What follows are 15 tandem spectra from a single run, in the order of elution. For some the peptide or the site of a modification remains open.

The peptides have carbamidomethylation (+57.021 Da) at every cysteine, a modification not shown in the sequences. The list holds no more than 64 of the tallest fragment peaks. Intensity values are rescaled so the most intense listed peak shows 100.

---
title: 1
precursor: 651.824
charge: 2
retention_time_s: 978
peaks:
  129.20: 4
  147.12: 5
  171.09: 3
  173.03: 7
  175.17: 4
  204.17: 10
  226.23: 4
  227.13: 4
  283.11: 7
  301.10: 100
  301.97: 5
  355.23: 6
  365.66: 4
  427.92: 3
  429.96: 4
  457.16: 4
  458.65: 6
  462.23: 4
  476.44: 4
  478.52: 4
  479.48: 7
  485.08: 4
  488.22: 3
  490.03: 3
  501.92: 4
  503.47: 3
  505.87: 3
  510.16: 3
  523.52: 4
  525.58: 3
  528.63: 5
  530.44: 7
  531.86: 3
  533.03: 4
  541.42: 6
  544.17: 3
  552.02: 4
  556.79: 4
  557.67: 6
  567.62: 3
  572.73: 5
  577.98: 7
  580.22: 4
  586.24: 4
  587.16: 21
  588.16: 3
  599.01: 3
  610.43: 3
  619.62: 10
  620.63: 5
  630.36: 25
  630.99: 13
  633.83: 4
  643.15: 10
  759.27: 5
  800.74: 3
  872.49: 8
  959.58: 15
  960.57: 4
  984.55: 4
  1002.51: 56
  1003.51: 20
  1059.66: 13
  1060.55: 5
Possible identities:
1. [Carbamyl]-SIGSTGGRQDPGK: 0.85
Theoretical neutral mass: 1301.6324 Da | Backbone bonds with an ion: 5 of 12 | Protein match: Large ribosomal subunit protein uL3 (rplC, A9W4Q1)
Fragment assignments: 129.20 [y_1-H2O], 147.12 [y_1], 204.17 [y_2], 226.23 [b_2-H2O], 301.10 [y_3 or b_3], 587.16 [y_12^2], 643.15 [precursor-H2O^2], 1002.51 [y_10], 1003.51 [y_10+i], 1059.66 [y_11], 1060.55 [y_11+i]

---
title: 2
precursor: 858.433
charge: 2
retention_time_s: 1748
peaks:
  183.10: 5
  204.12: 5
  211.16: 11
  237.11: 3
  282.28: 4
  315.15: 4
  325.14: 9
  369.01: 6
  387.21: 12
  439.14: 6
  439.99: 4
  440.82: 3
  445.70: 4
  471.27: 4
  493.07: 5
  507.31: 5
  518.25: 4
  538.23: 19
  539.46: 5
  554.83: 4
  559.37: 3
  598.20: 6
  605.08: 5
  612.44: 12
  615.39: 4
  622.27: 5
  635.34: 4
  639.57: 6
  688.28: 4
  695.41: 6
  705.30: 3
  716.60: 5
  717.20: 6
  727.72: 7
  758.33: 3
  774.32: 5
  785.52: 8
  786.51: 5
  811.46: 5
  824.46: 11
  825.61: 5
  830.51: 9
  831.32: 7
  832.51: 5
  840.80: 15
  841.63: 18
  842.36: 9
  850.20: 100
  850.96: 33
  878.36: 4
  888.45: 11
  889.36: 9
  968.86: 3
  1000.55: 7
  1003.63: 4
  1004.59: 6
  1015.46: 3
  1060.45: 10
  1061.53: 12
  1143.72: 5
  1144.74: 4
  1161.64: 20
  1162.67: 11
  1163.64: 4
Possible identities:
1. QGVGNVTGN[Deamidated]DKLQAEGK: 0.65
2. QGVGNVTGNDKLQ[Deamidated]AEGK: 0.30
Protein match: CsbD family protein (BK022_12065, A0A1S1P5K7)
Fragment assignments, taking the likeliest candidate: 204.12 [y_2], 315.15 [y_3-H2O], 325.14 [b_4-NH3], 387.21 [y_4-NH3], 439.14 [b_5-NH3], 538.23 [b_6-NH3], 695.41 [b_8-H2O], 785.52 [b_16^2 or y_16-H2O^2], 811.46 [b_9-NH3], 888.45 [y_8], 1060.45 [y_10], 1161.64 [y_11], 1162.67 [y_11+i]

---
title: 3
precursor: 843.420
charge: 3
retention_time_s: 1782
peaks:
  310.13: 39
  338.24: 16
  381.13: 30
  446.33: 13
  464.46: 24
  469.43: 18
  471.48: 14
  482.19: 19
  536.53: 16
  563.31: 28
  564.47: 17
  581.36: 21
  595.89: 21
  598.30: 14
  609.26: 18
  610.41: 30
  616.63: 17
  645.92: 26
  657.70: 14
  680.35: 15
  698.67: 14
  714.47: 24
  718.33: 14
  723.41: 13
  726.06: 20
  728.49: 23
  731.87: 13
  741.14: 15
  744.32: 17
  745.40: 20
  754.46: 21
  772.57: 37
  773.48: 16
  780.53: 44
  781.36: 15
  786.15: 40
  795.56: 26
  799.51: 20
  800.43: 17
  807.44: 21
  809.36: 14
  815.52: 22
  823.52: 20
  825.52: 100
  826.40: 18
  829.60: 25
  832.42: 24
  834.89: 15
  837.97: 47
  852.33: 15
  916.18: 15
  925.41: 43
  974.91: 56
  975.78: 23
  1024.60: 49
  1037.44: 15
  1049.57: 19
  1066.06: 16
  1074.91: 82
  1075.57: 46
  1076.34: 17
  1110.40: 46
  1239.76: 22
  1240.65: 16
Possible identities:
1. [Carbamyl]-EHATVVGSDGGHVGTVDHVGKGEIK: 0.40
Fragment assignments: 310.13 [b_2], 381.13 [b_3], 446.33 [y_4], 482.19 [b_4], 581.36 [b_5], 595.89 [b_12^2], 598.30 [y_18^3], 680.35 [b_6], 786.15 [y_24^3], 795.56 [y_16^2], 925.41 [y_19^2], 974.91 [y_20^2], 1074.91 [y_22^2], 1110.40 [y_23^2], 1239.76 [y_12], 1240.65 [y_12+i]

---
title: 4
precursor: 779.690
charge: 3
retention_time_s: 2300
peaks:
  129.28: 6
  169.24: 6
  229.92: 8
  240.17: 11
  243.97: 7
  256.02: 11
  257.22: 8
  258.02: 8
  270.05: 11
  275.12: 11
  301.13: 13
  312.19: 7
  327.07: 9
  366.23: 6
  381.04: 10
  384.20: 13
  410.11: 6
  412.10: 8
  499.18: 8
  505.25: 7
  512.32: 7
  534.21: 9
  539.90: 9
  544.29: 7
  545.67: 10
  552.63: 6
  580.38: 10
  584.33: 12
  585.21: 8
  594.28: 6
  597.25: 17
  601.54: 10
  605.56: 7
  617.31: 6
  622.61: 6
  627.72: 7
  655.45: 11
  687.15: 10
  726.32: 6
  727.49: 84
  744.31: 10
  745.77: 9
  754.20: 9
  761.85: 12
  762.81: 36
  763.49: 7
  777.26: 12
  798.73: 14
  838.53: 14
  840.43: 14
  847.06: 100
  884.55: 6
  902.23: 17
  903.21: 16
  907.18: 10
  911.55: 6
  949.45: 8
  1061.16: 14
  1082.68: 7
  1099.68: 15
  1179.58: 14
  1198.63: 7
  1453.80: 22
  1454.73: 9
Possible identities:
1. N[Deamidated]TAGGDQPAAPGTVGAMNAAGHDQK: 0.70
2. NTAGGDQ[Deamidated]PAAPGTVGAMNAAGHDQK: 0.25
Protein match: Exopolysaccharide production protein YjbE (BK022_15175, A0A1S1P7Y3)
Fragment assignments, taking the likeliest candidate: 270.05 [b_3-H2O], 275.12 [y_2], 327.07 [b_4-H2O], 384.20 [b_5-H2O], 499.18 [b_6-H2O], 584.33 [y_5], 617.31 [a_7], 655.45 [y_6], 726.32 [y_7], 727.49 [y_15^2], 762.81 [y_16^2], 798.73 [y_17^2], 840.43 [y_8], 847.06 [y_18^2], 884.55 [b_10], 902.23 [y_19-H2O^2], 1061.16 [y_23^2], 1082.68 [y_11-NH3], 1099.68 [y_11], 1198.63 [y_12], 1453.80 [y_15], 1454.73 [y_15+i]

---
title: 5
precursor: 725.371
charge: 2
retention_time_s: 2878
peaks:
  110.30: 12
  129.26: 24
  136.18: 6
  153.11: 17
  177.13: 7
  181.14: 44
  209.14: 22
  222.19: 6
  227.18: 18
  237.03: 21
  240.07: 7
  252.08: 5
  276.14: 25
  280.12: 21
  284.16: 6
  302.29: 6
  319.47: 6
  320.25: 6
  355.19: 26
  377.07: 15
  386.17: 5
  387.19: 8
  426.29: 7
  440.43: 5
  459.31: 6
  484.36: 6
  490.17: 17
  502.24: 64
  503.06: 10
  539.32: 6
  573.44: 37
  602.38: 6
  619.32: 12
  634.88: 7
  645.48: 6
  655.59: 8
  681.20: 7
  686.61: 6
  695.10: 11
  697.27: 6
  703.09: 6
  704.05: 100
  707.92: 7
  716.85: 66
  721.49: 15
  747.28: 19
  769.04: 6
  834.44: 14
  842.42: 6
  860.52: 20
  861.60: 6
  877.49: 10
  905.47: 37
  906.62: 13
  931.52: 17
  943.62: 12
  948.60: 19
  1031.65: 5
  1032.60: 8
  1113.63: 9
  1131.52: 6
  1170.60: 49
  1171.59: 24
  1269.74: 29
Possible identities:
1. [Carbamyl]-HVGGLEQIAPEKE: 0.85
Theoretical neutral mass: 1448.7260 Da | Backbone bonds with an ion: 7 of 12 | Protein match: Bacterioferritin (bfr, A0A1S1P7U4)
Fragment assignments: 110.30 [immonium H], 153.11 [a_1], 181.14 [b_1], 252.08 [a_2], 276.14 [y_2], 280.12 [b_2], 387.19 [y_3-H2O], 484.36 [y_4-H2O], 502.24 [y_4], 503.06 [y_4+i], 573.44 [y_5], 716.85 [precursor-H2O^2], 747.28 [b_7-NH3], 860.52 [b_8-NH3], 861.60 [b_8-NH3+i], 877.49 [b_8], 931.52 [b_9-NH3], 943.62 [y_8], 948.60 [b_9], 1113.63 [y_10], 1170.60 [y_11], 1171.59 [y_11+i], 1269.74 [y_12]

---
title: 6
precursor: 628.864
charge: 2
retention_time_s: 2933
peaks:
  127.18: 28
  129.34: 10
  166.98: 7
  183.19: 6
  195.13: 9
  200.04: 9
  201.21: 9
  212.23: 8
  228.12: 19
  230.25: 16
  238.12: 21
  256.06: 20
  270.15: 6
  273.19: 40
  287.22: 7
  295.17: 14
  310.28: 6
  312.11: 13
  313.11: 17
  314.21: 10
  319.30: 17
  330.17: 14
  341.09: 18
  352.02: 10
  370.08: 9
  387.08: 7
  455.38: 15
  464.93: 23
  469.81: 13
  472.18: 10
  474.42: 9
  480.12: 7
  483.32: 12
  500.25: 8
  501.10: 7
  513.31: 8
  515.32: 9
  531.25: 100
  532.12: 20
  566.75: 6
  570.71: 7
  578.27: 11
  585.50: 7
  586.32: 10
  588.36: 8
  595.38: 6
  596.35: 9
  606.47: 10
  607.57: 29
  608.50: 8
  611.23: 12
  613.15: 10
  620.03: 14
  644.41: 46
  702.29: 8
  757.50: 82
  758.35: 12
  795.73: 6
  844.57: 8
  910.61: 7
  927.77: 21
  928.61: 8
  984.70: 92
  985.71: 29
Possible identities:
1. TK[Carbamyl]GGIIIPDTAK: 0.85
Theoretical neutral mass: 1255.7136 Da | Backbone bonds with an ion: 7 of 11
Fragment assignments: 256.06 [b_2-NH3], 273.19 [b_2], 312.11 [b_3-H2O], 313.11 [b_3-NH3], 319.30 [y_3], 330.17 [b_3], 370.08 [b_4-NH3], 387.08 [b_4], 472.18 [a_5], 483.32 [b_5-NH3], 500.25 [b_5], 513.31 [y_5-H2O], 531.25 [y_5], 532.12 [y_5+i], 585.50 [a_6], 595.38 [b_6-H2O], 596.35 [b_6-NH3], 620.03 [precursor-H2O^2], 644.41 [y_6], 757.50 [y_7], 758.35 [y_7+i], 927.77 [y_9], 928.61 [y_9+i], 984.70 [y_10], 985.71 [y_10+i]

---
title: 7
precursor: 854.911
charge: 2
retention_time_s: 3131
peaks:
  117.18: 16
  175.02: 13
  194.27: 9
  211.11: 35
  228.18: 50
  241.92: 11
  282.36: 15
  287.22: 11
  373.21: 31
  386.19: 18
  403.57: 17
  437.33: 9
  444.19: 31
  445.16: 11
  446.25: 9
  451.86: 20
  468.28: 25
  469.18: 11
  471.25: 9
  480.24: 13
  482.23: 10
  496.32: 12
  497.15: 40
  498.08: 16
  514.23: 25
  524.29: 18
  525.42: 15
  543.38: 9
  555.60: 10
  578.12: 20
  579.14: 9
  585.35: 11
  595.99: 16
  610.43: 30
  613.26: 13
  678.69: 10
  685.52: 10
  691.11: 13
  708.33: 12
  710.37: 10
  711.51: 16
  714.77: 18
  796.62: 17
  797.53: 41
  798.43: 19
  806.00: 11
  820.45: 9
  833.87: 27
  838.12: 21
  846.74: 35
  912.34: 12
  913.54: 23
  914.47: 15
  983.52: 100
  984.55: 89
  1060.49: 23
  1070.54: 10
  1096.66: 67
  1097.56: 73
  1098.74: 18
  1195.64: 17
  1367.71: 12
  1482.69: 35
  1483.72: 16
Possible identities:
1. VQN[Deamidated]GNVIADSGESYVR: 0.70
2. VQNGN[Deamidated]VIADSGESYVR: 0.20
Fragment assignments, taking the likeliest candidate: 211.11 [b_2-NH3], 228.18 [b_2], 437.33 [y_3], 496.32 [b_5-H2O], 514.23 [b_5], 524.29 [y_4], 585.35 [a_6], 613.26 [b_6], 710.37 [y_6], 796.62 [y_15-H2O^2], 797.53 [b_8 or y_7], 983.52 [y_9], 1096.66 [y_10], 1195.64 [y_11]

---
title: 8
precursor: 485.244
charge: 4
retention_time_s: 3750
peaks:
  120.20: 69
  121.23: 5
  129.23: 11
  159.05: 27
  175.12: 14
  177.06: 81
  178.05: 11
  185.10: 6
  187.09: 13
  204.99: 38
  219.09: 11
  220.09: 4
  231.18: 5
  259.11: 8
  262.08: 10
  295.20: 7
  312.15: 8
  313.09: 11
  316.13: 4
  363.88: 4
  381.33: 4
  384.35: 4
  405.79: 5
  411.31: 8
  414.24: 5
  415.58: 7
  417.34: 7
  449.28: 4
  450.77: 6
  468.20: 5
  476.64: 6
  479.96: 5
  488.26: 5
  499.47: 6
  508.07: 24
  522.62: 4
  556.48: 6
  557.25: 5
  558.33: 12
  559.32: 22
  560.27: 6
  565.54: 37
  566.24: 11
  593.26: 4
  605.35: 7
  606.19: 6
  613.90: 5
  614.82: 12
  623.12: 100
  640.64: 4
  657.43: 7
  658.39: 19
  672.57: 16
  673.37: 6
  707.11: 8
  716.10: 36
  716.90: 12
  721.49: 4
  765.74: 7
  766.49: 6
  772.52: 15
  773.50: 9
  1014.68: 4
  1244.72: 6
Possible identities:
1. GFGFVSVN[Deamidated]DGGKDVFVHR: 0.90
Theoretical neutral mass: 1936.9432 Da | Backbone bonds with an ion: 14 of 17
Fragment assignments: 120.20 [immonium F], 175.12 [y_1], 177.06 [a_2], 187.09 [b_2-H2O], 204.99 [b_2], 262.08 [b_3], 295.20 [y_2-NH3], 312.15 [y_2], 411.31 [y_3], 450.77 [y_7^2], 508.07 [y_9^2], 558.33 [y_4], 565.54 [y_10^2], 613.90 [y_11-H2O^2], 623.12 [y_11^2], 657.43 [y_5], 672.57 [y_12^2], 716.10 [y_13^2], 772.52 [y_6], 773.50 [y_6+i], 1244.72 [y_11]

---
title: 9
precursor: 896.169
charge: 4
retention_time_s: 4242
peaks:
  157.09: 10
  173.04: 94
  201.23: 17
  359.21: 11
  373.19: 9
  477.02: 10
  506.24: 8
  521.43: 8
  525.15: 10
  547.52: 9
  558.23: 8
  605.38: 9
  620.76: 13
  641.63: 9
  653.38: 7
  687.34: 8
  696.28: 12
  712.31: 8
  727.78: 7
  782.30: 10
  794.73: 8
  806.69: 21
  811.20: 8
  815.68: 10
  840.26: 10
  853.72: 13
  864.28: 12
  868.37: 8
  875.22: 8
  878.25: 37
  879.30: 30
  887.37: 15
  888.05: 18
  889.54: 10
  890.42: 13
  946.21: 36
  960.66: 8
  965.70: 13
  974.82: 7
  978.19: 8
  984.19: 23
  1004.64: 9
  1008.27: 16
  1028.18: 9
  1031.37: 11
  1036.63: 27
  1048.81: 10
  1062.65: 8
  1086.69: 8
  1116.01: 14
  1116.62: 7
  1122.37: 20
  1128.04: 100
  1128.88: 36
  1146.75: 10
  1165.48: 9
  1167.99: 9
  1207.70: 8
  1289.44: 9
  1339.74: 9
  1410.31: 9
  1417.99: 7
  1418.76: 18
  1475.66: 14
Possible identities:
1. TVGDTSANPCIMTHAYEDKDDNNAANAVVFALR via the M+1 peak: 0.80
2. TVGDTSANPCIMTHAYEDKDDNN[Deamidated]AANAVVFALR: 0.05
Fragment assignments, taking the likeliest candidate: 157.09 [y_1-H2O], 173.04 [a_2], 359.21 [y_3], 373.19 [b_4], 506.24 [y_4], 605.38 [y_5], 687.34 [y_6-NH3], 889.54 [y_8], 946.21 [y_25^3], 960.66 [y_9], 1031.37 [y_10], 1036.63 [y_28^3], 1048.81 [y_19^2], 1116.62 [b_11], 1167.99 [y_21^2], 1289.44 [y_23^2], 1417.99 [y_25^2], 1475.66 [y_26^2]

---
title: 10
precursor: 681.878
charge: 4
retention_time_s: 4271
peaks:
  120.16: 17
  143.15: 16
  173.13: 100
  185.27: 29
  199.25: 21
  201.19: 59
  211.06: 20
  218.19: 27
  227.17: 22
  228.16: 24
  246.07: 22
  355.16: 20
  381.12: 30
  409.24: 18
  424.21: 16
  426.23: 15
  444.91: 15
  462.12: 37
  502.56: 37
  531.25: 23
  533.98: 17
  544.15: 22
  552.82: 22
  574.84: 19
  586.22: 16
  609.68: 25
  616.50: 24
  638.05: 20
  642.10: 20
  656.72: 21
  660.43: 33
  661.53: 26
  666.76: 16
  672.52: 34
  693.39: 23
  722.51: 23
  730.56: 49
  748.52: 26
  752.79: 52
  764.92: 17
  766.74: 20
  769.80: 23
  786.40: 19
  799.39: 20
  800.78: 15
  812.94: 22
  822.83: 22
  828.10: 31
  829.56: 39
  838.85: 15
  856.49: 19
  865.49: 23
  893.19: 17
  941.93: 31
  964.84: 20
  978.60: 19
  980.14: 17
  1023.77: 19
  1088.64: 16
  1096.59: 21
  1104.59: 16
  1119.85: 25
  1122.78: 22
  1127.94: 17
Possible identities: unknown

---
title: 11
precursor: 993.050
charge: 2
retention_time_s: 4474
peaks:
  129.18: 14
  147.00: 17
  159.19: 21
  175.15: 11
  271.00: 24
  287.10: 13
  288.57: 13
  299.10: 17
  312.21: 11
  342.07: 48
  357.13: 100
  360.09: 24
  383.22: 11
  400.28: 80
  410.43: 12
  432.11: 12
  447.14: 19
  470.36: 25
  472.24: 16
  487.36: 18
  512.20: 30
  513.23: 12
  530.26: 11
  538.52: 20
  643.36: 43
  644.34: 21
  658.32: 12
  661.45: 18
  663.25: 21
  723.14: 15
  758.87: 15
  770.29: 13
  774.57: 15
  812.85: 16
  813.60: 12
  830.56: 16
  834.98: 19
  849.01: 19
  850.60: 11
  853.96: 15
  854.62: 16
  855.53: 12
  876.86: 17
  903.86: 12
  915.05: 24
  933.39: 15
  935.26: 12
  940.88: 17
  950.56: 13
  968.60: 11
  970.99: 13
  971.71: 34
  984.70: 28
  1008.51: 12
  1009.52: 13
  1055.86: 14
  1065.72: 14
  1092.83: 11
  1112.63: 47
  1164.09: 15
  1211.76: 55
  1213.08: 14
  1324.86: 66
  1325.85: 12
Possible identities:
1. [Carbamyl]-SASASTIIVGDKNVELPIK: 0.75
Fragment assignments: 129.18 [y_1-H2O], 147.00 [y_1], 271.00 [b_3-H2O], 342.07 [b_4-H2O], 357.13 [y_3], 360.09 [b_4], 447.14 [b_5], 470.36 [y_4], 530.26 [b_6-H2O], 643.36 [b_7-H2O], 644.34 [b_7-H2O+i], 661.45 [b_7], 663.25 [y_12^2], 770.29 [y_14^2], 774.57 [b_8], 849.01 [y_16^2], 1055.86 [y_9], 1112.63 [y_10], 1211.76 [y_11], 1324.86 [y_12], 1325.85 [y_12+i]

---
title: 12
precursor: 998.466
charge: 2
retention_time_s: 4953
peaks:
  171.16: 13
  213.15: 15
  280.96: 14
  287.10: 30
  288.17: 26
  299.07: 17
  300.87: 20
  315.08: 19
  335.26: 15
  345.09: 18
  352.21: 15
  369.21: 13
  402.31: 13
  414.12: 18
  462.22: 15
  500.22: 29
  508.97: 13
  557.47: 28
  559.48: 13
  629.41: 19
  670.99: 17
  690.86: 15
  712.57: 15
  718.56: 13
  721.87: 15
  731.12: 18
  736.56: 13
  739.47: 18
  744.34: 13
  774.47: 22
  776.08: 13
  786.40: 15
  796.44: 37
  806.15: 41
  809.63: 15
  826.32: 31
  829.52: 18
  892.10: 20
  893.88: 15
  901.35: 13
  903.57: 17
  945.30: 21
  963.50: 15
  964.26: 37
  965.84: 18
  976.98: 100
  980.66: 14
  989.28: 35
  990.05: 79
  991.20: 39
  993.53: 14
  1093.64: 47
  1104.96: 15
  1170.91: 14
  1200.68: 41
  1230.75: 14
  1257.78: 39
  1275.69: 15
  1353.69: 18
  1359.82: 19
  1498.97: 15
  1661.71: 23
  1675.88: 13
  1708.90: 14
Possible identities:
1. [Carbamyl]-AVMCLREPSLGPCFGMK: 0.25
Fragment assignments: 335.26 [y_3], 629.41 [b_11^2], 739.47 [y_6], 774.47 [b_6], 796.44 [y_7], 826.32 [y_14^2], 892.10 [y_15^2], 903.57 [b_7], 989.28 [precursor-H2O^2], 1093.64 [y_10], 1200.68 [b_10], 1257.78 [b_11], 1661.71 [b_14]

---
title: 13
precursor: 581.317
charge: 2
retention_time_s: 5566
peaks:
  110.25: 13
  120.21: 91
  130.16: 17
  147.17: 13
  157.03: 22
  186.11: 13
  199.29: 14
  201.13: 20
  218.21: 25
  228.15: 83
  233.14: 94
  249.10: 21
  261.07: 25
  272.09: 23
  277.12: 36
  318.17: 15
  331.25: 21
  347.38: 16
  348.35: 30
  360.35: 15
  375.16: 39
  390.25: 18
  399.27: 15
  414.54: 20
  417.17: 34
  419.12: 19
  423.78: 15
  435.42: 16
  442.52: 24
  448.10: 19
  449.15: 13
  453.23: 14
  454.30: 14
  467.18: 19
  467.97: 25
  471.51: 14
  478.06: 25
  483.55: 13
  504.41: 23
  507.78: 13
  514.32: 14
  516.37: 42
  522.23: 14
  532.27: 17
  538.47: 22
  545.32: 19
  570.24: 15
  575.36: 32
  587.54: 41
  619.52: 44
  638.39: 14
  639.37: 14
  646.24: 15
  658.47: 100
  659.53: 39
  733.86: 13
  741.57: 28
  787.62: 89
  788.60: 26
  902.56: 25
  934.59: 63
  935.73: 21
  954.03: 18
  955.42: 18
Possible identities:
1. [Carbamyl]-AIFEAAVQAAK: 0.90
Theoretical neutral mass: 1160.6190 Da | Backbone bonds with an ion: 8 of 10
Fragment assignments: 120.21 [immonium F], 130.16 [y_1-NH3], 147.17 [y_1], 218.21 [y_2], 228.15 [b_2], 347.38 [a_3], 375.16 [b_3], 399.27 [y_4-H2O], 417.17 [y_4], 467.97 [y_9^2], 504.41 [b_4], 516.37 [y_5], 575.36 [b_5], 587.54 [y_6], 646.24 [b_6], 658.47 [y_7], 659.53 [y_7+i], 787.62 [y_8], 788.60 [y_8+i], 934.59 [y_9], 935.73 [y_9+i]

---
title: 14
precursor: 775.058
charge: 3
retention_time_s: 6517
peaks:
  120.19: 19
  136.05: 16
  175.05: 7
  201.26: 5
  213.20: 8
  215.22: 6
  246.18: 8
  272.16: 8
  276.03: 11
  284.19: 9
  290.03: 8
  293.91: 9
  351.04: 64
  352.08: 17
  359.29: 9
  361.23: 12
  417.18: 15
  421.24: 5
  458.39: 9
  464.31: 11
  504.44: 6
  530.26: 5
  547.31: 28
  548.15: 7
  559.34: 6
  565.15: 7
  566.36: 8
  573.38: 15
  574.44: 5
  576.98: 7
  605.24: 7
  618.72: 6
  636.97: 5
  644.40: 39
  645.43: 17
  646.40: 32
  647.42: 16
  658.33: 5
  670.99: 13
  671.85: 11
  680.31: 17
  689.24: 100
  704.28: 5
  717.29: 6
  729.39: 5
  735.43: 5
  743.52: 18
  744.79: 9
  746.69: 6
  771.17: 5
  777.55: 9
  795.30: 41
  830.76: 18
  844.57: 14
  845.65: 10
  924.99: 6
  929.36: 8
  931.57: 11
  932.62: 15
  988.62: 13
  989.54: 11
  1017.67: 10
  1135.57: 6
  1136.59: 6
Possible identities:
1. [Carbamyl]-SYGLTVAPDPGSFGSTVADVLAR: 0.85
Theoretical neutral mass: 2322.1492 Da | Backbone bonds with an ion: 17 of 22 | Protein match: Succinate--CoA ligase [ADP-forming] subunit alpha (mtkB, A0A1S1P988)
Fragment assignments: 120.19 [immonium F], 136.05 [immonium Y], 175.05 [y_1], 246.18 [y_2], 351.04 [b_3], 352.08 [b_3+i], 359.29 [y_3], 458.39 [y_4], 464.31 [b_4], 547.31 [b_5-H2O], 548.15 [b_5-H2O+i], 559.34 [y_11-H2O^2], 573.38 [y_5], 574.44 [y_5+i], 644.40 [y_6], 645.43 [y_6+i], 646.40 [b_6-H2O], 647.42 [b_6-H2O+i], 689.24 [y_14^2], 735.43 [b_7], 743.52 [y_7], 746.69 [y_15^2], 795.30 [y_16^2], 830.76 [y_17^2], 844.57 [y_8], 845.65 [y_8+i], 931.57 [y_9], 988.62 [y_10], 1135.57 [y_11]

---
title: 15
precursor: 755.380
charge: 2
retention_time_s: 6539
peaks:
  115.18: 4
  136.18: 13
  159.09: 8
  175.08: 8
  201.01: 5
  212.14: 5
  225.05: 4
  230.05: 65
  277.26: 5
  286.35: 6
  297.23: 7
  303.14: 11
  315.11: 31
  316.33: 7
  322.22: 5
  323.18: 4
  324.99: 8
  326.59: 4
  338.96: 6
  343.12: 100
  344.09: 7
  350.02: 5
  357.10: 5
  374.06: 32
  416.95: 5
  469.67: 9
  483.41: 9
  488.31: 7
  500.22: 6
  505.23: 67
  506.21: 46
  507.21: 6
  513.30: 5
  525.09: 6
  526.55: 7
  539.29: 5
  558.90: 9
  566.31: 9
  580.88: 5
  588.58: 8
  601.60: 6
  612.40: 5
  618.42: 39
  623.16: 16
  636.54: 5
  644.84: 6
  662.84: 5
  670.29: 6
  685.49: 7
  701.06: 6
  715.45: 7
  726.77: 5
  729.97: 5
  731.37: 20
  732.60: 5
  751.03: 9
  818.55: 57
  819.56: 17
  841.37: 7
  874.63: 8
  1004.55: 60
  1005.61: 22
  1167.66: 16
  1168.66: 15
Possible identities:
1. [Carbamyl]-DALYWSILMAQR: 0.85
Theoretical neutral mass: 1508.7446 Da | Backbone bonds with an ion: 10 of 11 | Protein match: Pyruvate kinase (pyk, A0A1S1P7P5)
Fragment assignments: 136.18 [immonium Y], 175.08 [y_1], 212.14 [b_2-H2O], 230.05 [b_2], 303.14 [y_2], 315.11 [a_3], 324.99 [b_3-H2O], 343.12 [b_3], 374.06 [y_3], 505.23 [y_4], 618.42 [y_5], 731.37 [y_6], 818.55 [y_7], 819.56 [y_7+i], 1004.55 [y_8], 1005.61 [y_8+i], 1167.66 [y_9]

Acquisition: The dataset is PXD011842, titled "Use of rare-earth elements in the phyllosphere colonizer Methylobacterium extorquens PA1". The sample originates from Methylorubrum extorquens PA1. Digestion protease: trypsin. Spectra were acquired by HCD fragmentation; the instrument was Orbitrap Fusion. Fragments were measured at unit resolution, so match them within 0.5 m/z.